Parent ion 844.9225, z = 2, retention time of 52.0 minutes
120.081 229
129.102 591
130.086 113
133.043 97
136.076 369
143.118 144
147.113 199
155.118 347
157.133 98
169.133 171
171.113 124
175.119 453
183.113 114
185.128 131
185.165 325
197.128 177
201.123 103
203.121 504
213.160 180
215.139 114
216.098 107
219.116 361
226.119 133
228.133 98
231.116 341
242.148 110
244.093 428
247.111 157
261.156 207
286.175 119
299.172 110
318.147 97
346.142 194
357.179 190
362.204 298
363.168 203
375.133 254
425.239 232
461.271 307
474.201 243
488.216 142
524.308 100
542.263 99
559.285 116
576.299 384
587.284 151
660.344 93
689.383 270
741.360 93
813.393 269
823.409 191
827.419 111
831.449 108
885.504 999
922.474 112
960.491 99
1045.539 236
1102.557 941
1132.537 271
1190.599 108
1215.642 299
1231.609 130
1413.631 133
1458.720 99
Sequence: VMDQLGC[+57.0215]PVIDVTNK
Probability correct: 99%
Also possible: -
Mods: carbamidomethylation on C7
Formula: C71H121N19O24S2
Precursor error: +1.8 ppm
Backbone bonds with an ion: 12 of 14
Measured neutral mass: 1687.830 Da
Residues the ladder does not order: V1-M2, P8-V9
Annotation: y1-H2O+ (129.102), y1-NH3+ (130.086), immonium C(cam) (133.043), int. LG-CO (143.118), y1+ (147.113), int. PV-CO (169.133), int. LG (171.113), int. VT-H2O (183.113), int. VI-CO (185.165), int. PV (197.128), int. VT (201.123), a2+ (203.121), int. VI (213.160), int. TN (216.098), b2+ (231.116), int. QL (242.148), int. DQ (244.093), y2+ (261.156), int. QLG (299.172), a3+ (318.147), b3+ (346.142), int. DQL (357.179), y3+ (362.204), int. MDQ (375.133), int. PVID (425.239), y4+ (461.271), b4+ (474.201), int. MDQL (488.216), int. PVIDV (524.308), y5+ (576.299), b5+ (587.284), y6+ (689.383), y8+ (885.504), y9+ (1045.539), y10+ (1102.557), y11+ (1215.642), y13+ (1458.720)

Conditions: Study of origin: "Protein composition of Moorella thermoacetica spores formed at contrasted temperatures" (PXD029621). The biological material was derived from Moorella thermoacetica ATCC 39073. Recorded for this sample: strain: ATCC 39073; material: spores; treatment: sporulation at 55 °C; medium: meat liver agar; extract: total spore protein extract. Proteolysis: trypsin. Spectra from Exactive Plus, fragmentation method HCD.